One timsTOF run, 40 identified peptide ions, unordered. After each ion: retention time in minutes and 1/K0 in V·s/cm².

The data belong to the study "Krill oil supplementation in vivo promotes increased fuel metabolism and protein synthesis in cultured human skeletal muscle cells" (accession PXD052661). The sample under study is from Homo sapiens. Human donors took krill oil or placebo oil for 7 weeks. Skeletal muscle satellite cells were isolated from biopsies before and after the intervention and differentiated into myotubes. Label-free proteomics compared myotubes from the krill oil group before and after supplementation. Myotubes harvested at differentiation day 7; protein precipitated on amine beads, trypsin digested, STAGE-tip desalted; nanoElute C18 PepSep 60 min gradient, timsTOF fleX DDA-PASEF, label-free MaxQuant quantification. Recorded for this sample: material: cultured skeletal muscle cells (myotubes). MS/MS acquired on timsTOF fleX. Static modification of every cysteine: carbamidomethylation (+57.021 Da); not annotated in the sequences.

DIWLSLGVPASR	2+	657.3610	45.1	0.873
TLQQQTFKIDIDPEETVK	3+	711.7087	32.0	0.868
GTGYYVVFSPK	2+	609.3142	28.0	0.892
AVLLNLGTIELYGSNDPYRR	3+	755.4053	43.1	0.919
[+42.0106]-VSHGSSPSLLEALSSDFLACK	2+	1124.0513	56.7	1.140
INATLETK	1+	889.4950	11.5	1.258
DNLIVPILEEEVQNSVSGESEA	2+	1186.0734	59.8	1.125
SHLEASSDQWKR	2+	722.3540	8.5	0.921
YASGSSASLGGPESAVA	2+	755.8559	22.6	0.925
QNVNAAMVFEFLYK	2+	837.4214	52.7	0.975
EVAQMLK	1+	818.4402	13.7	1.196
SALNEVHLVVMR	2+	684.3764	27.7	0.929
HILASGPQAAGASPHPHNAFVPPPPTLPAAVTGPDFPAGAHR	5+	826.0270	32.3	1.021
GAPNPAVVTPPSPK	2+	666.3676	19.3	0.871
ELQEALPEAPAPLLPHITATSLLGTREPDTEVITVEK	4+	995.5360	50.1	1.084
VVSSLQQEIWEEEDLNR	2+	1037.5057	34.5	1.064
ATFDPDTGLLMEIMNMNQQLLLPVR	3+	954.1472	65.3	0.916
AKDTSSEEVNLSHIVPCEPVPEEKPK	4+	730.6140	25.3	0.876
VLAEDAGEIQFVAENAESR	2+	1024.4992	34.1	1.064
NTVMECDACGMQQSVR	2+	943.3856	18.1	0.994
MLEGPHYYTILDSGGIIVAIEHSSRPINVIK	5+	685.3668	49.6	0.876
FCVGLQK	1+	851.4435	18.2	1.229
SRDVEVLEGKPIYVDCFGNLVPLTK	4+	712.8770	42.2	0.926
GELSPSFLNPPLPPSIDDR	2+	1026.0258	46.0	1.089
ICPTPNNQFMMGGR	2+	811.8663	24.1	0.946
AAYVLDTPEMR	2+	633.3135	25.2	0.869
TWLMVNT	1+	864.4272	37.4	1.228
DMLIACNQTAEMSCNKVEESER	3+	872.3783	23.9	0.890
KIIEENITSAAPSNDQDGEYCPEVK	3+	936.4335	23.7	0.921
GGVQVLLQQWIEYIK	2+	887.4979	59.7	1.022
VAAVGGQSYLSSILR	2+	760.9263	37.1	0.950
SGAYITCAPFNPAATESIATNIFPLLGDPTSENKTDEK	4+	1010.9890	57.4	0.982
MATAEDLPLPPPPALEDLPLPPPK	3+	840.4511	55.3	0.890
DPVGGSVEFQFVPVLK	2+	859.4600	49.7	0.983
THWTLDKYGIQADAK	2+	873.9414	21.2	1.054
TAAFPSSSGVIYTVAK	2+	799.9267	30.5	0.969
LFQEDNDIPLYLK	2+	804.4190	39.1	0.989
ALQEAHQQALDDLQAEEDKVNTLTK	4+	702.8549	29.8	0.856
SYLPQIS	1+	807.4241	29.7	1.176
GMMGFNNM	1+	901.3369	32.8	1.244